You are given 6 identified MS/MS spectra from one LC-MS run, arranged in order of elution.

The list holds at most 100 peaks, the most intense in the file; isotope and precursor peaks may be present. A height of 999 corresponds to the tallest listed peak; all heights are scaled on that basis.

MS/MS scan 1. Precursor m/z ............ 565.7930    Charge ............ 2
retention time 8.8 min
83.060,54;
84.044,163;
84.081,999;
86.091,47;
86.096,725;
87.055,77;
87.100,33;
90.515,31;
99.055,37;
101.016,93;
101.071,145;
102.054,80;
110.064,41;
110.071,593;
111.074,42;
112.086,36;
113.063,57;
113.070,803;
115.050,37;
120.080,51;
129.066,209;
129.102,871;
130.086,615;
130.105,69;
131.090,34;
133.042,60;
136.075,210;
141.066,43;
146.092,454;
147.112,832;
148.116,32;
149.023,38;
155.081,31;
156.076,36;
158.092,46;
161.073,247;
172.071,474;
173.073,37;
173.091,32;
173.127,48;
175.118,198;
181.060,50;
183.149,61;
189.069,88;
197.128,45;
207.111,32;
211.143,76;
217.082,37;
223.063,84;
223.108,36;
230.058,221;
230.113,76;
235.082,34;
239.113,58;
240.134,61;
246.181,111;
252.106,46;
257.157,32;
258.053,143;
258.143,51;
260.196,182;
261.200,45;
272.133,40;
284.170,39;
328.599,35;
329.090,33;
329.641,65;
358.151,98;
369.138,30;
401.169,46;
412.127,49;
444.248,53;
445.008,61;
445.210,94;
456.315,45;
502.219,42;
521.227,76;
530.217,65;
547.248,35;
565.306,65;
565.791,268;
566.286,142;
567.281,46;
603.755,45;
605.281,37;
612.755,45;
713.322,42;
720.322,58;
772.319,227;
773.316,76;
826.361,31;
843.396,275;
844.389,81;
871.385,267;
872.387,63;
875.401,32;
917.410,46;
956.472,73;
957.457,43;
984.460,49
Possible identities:
  RDEEQGGVLK, probability 99%
Backbone bonds with an ion: 7 of 9
Peaks accounted for: 147.11 (y1 +K), 260.20 (y2 +L), 272.13 (b2 +RD), 530.22 (b4 +EE), 329.64 (b5 2+ +Q), 358.15 (b6 2+ +G), 772.32 (b7 +G), 871.39 (b8 +V), 984.46 (b9 +L), 129.10 (y1-H2O), 130.09 (y1-NH3), 956.47 (y9-H2O), 957.46 (y9-NH3), 502.22 (a4), 843.40 (a8), 565.79 (precursor 2+), 84.04 (E-H2O immonium), 84.08 (K-NH3 immonium), 86.10 (L/I immonium), 101.07 (Q immonium), 102.05 (E immonium), 112.09 (R-NH3 immonium), 87.10 (L/I immonium iso1), 130.11 (y1-H2O iso1), 131.09 (y1-NH3 iso1), 148.12 (y1 iso1), 261.20 (y2 iso1), 773.32 (b7 iso1), 872.39 (b8 iso1)

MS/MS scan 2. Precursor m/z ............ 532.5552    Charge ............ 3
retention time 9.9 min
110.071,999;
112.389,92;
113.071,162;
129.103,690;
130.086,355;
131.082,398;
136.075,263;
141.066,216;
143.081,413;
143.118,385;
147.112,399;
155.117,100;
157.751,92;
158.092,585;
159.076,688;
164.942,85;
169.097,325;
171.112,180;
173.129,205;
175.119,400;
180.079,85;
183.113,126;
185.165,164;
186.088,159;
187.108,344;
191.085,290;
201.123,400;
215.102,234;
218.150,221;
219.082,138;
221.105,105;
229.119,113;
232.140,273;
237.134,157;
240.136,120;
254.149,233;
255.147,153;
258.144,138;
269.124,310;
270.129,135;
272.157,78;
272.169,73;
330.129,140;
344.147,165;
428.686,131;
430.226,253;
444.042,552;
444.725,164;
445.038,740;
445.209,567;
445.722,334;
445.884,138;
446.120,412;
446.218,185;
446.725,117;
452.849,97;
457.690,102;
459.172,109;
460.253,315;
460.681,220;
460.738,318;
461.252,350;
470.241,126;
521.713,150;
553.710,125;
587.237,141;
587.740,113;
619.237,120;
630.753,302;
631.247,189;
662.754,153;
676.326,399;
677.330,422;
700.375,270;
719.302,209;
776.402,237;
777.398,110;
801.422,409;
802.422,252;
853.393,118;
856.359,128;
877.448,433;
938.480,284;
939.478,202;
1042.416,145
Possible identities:
  TGLSMGEHC[Carbamidomethyl]EEM[Oxidation]AK, probability 95%
Backbone bonds with an ion: 7 of 13
Peaks accounted for: 147.11 (y1 +K), 218.15 (y2 +A), 460.68 (y7 2+), 553.71 (y9 2+ +GE), 619.24 (y10 2+ +M), 662.75 (y11 2+ +S), 719.30 (y12 2+ +L), 159.08 (b2 +TG), 272.16 (b3 +L), 129.10 (y1-H2O), 130.09 (y1-NH3), 201.12 (y2-NH3), 856.36 (y7-CH4SO), 428.69 (y7-CH4SO 2+), 521.71 (y9-CH4SO 2+), 587.24 (y10-CH4SO 2+), 630.75 (y11-CH4SO 2+), 141.07 (b2-H2O), 254.15 (b3-H2O), 131.08 (a2), 240.14 (internal-GLS-H2O), 258.14 (internal-GLS), 110.07 (H immonium), 587.74 (y10-CH4SO 2+ iso1)

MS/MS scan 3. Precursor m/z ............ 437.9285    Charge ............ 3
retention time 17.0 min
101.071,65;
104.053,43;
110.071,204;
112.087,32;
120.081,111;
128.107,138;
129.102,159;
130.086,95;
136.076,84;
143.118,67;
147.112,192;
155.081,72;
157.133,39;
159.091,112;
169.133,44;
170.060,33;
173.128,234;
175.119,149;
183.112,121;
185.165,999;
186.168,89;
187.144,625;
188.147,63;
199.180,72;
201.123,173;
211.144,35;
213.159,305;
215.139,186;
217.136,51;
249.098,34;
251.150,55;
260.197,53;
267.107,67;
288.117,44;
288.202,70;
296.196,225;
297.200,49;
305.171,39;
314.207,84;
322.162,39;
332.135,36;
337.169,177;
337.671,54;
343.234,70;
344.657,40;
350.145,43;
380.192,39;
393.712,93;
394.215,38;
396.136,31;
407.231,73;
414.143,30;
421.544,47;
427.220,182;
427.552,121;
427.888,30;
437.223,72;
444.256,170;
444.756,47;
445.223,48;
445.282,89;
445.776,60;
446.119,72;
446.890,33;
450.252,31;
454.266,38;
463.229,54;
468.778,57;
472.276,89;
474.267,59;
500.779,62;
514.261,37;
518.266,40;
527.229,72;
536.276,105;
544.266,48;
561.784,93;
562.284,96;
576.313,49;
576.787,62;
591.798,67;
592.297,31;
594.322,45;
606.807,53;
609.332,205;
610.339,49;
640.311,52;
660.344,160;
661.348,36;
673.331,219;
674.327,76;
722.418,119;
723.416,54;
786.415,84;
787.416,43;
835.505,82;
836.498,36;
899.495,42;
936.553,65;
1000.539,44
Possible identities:
  VLVTLLHEM[Oxidation]IK, probability 99%
Backbone bonds with an ion: 9 of 10
Peaks accounted for: 147.11 (y1 +K), 260.20 (y2 +I), 407.23 (y3 +M[Oxidation]), 536.28 (y4 +E), 673.33 (y5 +H), 337.17 (y5 2+), 786.42 (y6 +L), 393.71 (y6 2+), 899.50 (y7 +L), 450.25 (y7 2+), 1000.54 (y8 +T), 500.78 (y8 2+), 213.16 (b2 +VL), 129.10 (y1-H2O), 130.09 (y1-NH3), 343.23 (y3-CH4SO), 472.28 (y4-CH4SO), 518.27 (y4-H2O), 609.33 (y5-CH4SO), 305.17 (y5-CH4SO 2+), 722.42 (y6-CH4SO), 835.51 (y7-CH4SO), 936.55 (y8-CH4SO), 468.78 (y8-CH4SO 2+), 185.17 (a2), 296.20 (internal-LVT-H2O), 314.21 (internal-LVT), 380.19 (internal-LHE), 396.14 (internal-HEM[Oxidation]-H2O), 414.14 (internal-HEM[Oxidation]), 527.23 (internal-LHEM[Oxidation]), 104.05 (M immonium), 110.07 (H immonium), 186.17 (a2 iso1), 297.20 (internal-LVT-H2O iso1), 337.67 (y5 2+ iso1), 394.22 (y6 2+ iso1), 610.34 (y5-CH4SO iso1), 723.42 (y6-CH4SO iso1), 787.42 (y6 iso1)

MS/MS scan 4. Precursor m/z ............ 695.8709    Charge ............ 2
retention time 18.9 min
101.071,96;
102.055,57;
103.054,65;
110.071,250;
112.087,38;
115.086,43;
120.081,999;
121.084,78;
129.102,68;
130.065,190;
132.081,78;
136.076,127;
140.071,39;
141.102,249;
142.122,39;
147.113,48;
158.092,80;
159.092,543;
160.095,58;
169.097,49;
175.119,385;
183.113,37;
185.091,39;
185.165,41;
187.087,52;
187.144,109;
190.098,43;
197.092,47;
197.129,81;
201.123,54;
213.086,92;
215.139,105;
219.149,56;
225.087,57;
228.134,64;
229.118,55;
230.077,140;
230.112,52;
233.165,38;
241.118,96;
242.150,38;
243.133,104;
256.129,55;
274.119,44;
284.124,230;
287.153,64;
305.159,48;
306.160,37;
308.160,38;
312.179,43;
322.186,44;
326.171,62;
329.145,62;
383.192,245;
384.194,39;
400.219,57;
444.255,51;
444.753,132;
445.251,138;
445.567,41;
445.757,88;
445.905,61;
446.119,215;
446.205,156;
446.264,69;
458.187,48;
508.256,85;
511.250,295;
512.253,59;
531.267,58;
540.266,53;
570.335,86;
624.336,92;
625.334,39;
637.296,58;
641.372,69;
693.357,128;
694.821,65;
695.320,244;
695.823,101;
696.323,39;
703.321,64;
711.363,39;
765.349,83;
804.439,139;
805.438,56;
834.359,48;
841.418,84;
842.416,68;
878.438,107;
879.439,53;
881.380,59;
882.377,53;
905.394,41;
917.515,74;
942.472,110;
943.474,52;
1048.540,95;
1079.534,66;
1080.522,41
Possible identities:
  ITQGLLQEFGER, probability 99%
Backbone bonds with an ion: 8 of 11
Peaks accounted for: 175.12 (y1 +R), 508.26 (y4 +FGE), 637.30 (y5 +E), 765.35 (y6 +Q), 878.44 (y7 +L), 1048.54 (y9 +GL), 215.14 (b2 +IT), 400.22 (b4 +QG), 158.09 (y1-NH3), 197.13 (b2-H2O), 326.17 (b3-NH3), 383.19 (b4-NH3), 187.14 (a2), 101.07 (Q immonium), 102.06 (E immonium), 112.09 (R-NH3 immonium), 120.08 (F immonium), 121.08 (F immonium iso1), 384.19 (b4-NH3 iso1), 879.44 (y7 iso1)

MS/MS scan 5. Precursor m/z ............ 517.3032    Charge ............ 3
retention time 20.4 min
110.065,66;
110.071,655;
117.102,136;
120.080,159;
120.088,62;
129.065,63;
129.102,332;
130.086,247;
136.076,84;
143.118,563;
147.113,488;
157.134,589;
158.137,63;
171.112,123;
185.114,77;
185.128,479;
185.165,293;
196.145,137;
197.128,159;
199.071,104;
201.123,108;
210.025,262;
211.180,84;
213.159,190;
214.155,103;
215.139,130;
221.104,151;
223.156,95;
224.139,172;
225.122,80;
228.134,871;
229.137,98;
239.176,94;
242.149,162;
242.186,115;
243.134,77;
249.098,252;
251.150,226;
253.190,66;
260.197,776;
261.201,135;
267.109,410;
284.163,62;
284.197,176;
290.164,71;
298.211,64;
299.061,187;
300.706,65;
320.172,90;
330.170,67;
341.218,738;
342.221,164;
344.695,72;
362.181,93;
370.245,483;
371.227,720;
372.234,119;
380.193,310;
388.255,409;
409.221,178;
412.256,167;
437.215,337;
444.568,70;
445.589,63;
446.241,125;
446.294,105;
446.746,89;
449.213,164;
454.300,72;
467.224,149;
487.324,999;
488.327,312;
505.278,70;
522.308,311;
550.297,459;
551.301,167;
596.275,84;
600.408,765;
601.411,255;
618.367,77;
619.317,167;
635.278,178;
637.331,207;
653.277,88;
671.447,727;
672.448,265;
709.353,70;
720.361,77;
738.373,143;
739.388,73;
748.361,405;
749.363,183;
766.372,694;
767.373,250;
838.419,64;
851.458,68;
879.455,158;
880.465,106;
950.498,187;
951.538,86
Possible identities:
  GIEHLSELALVQLK, probability 99%
Backbone bonds with an ion: 11 of 13
Peaks accounted for: 147.11 (y1 +K), 260.20 (y2 +L), 388.26 (y3 +Q), 487.32 (y4 +V), 600.41 (y5 +L), 300.71 (y5 2+), 671.45 (y6 +A), 171.11 (b2 +GI), 437.22 (b4 +EH), 550.30 (b5 +L), 637.33 (b6 +S), 766.37 (b7 +E), 879.46 (b8 +L), 950.50 (b9 +A), 129.10 (y1-H2O), 130.09 (y1-NH3), 242.19 (y2-H2O), 370.25 (y3-H2O), 371.23 (y3-NH3), 619.32 (b6-H2O), 748.36 (b7-H2O), 143.12 (a2), 409.22 (a4), 738.37 (a7), 851.46 (a8), 157.13 (internal-LA-CO), 185.13 (internal-LA), 185.17 (internal-LV-CO), 201.12 (internal-LS), 213.16 (internal-LV), 214.16 (internal-QL-CO), 215.14 (internal-IE-CO), 223.16 (internal-HL-CO), 225.12 (internal-IE-H2O), 228.13 (internal-VQ), 242.15 (internal-QL), 243.13 (internal-IE), 249.10 (internal-EH-H2O), 251.15 (internal-HL), 267.11 (internal-EH), 284.20 (internal-ALV), 298.21 (internal-LAL), 341.22 (internal-LVQ), 362.18 (internal-IEH-H2O), 380.19 (internal-IEH), 412.26 (internal-ALVQ), 454.30 (internal-LVQL), 467.22 (internal-EHLS), 110.07 (H immonium), 158.14 (internal-LA-CO iso1), 229.14 (internal-VQ iso1), 261.20 (y2 iso1), 342.22 (internal-LVQ iso1), 372.23 (y3-NH3 iso1), 488.33 (y4 iso1), 551.30 (b5 iso1), 601.41 (y5 iso1), 672.45 (y6 iso1), 749.36 (b7-H2O iso1), 767.37 (b7 iso1), 880.47 (b8 iso1)

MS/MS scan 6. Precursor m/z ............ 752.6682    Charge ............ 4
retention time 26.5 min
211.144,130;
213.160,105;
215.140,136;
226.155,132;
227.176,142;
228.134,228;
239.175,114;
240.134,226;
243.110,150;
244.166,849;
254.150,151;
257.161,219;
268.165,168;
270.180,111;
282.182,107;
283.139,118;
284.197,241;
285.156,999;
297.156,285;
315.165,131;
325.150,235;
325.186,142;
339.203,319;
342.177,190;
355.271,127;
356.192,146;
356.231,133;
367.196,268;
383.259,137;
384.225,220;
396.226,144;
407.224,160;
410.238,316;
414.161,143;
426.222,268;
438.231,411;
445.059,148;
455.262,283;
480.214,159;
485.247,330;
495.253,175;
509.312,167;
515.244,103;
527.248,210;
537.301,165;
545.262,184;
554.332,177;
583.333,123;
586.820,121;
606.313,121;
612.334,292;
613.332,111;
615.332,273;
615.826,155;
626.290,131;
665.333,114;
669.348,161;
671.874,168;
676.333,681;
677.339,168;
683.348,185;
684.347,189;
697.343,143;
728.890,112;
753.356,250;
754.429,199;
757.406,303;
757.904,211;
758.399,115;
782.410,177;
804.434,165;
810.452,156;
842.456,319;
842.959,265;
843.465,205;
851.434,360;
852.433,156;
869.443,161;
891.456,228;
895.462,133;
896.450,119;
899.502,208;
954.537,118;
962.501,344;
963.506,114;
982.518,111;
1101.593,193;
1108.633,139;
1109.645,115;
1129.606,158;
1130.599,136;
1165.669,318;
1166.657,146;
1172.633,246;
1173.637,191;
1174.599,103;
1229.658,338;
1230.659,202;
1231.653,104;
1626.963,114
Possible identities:
  GNLVAVISDGTAILGLGNLGPLASKPVM[Oxidation]EGK, probability 99%
Backbone bonds with an ion: 15 of 30
Peaks accounted for: 480.21 (y4), 676.33 (y6 +PV), 804.43 (y7 +K), 891.46 (y8 +S), 962.50 (y9 +A), 1172.63 (y11 +PL), 586.82 (y11 2+), 1229.66 (y12 +G), 615.33 (y12 2+), 671.87 (y13 2+ +L), 728.89 (y14 2+ +N), 757.41 (y15 2+ +G), 842.46 (y17 2+ +GL), 285.16 (b3 +GNL), 384.23 (b4 +V), 455.26 (b5 +A), 554.33 (b6 +V), 1166.66 (b25 2+), 315.17 (y3-H2O), 612.33 (y6-CH4SO), 1108.63 (y11-CH4SO), 583.33 (y12-CH4SO 2+), 367.20 (b4-NH3), 438.23 (b5-NH3), 537.30 (b6-NH3), 257.16 (a3), 356.23 (a4), 228.13 (internal-GLG), 268.17 (internal-LGP), 270.18 (internal-VAV), 282.18 (internal-PLA), 284.20 (internal-LVA), 339.20 (internal-GPLA), 342.18 (internal-GLGN), 613.33 (y6-CH4SO iso1), 677.34 (y6 iso1), 757.90 (y15 2+ iso1), 758.40 (y15 2+ iso2), 842.96 (y17 2+ iso1), 843.47 (y17 2+ iso2), 963.51 (y9 iso1), 1109.65 (y11-CH4SO iso1), 1173.64 (y11 iso1), 1230.66 (y12 iso1), 1231.65 (y12 iso2)

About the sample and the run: Peptides were generated by digestion with trypsin. Run on Q Exactive, fragmented with HCD.